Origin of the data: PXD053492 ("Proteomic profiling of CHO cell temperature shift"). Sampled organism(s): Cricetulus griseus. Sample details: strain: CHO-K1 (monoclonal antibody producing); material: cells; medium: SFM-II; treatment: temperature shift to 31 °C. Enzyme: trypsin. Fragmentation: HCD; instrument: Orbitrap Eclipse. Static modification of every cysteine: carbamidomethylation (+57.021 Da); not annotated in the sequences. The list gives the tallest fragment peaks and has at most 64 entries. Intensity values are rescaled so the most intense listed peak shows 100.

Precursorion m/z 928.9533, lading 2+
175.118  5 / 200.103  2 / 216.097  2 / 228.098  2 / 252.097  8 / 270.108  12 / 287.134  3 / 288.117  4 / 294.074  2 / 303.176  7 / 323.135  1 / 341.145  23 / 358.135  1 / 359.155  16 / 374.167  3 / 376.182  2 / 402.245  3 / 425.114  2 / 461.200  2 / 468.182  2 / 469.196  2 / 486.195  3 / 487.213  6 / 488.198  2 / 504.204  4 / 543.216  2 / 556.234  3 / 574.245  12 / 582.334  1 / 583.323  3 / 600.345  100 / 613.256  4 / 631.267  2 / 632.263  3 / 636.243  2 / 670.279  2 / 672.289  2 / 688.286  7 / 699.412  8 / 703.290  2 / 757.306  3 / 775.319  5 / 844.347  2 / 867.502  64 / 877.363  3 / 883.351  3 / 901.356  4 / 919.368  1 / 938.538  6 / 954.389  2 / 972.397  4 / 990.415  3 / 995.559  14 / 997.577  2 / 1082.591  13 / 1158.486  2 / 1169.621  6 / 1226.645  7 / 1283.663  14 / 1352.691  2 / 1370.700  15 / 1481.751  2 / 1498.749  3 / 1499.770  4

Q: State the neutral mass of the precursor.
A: 1855.892 Da, found by subtracting 1.00728 from the m/z and multiplying the difference by 2.

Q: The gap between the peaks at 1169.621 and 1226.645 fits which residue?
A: The spacing comes out at 57.024. That corresponds to glycine (G), residue mass 57.021.

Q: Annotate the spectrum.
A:
175.118 y1 +R
303.176 y2 +Q
402.245 y3 +V
600.345 y5 +PT
699.412 y6 +V
867.502 y8 +PA
938.538 y9 +A
995.559 y10 +G
1082.591 y11 +S
1169.621 y12 +S
1226.645 y13 +G
1283.663 y14 +G
1370.700 y15 +S
1498.749 y16 +Q
288.117 b3 +(+42.01)-ASS
359.155 b4 +A
487.213 b5 +Q
574.245 b6 +S
631.267 b7 +G
688.286 b8 +G
775.319 b9 +S
919.368 b11 +SG
990.415 b12 +A
582.334 y5-18
583.323 y5-17
1352.691 y15-18
270.108 b3-18
341.145 b4-18
556.234 b6-18
613.256 b7-18
670.279 b8-18
757.306 b9-18
844.347 b10-18
901.356 b11-18
972.397 b12-18
200.103 int. AQ
216.097 int. QS
287.134 int. SAQ
374.167 int. SSAQ

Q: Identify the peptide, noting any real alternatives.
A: (+42.01)-ASSAQSGGSSGAPAVPTVQR, very high, 99%

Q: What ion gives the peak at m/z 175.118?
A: Ion: y1. m/z: 175.118. Corresponds to the last residue (R), charge 1+.

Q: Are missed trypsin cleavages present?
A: Zero missed sites.

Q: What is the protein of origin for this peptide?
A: Staphylococcal nuclease domain-containing protein (Snd1, A0A9J7JA06), residues 2 to 21.